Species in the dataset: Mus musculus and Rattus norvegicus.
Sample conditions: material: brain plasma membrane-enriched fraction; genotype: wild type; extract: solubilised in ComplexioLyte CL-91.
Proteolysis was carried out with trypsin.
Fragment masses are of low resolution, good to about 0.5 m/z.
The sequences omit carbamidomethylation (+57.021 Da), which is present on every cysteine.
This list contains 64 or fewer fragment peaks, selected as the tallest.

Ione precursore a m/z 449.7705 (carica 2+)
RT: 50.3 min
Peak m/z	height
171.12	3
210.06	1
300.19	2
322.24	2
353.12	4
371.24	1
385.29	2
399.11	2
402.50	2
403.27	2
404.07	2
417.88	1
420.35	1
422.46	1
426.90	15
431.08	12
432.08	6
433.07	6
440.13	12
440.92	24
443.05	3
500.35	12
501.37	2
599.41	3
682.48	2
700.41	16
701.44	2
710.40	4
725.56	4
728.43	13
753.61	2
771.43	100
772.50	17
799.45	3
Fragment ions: y3 at 385.29 | y4 at 500.35 | y7 at 799.45 | precursor-H2O++ at 440.92 | y4 M+1 at 501.37
Peptide: VLSVDIPR
P(correct): 0.80
Precursor neutral mass: 897.526 Da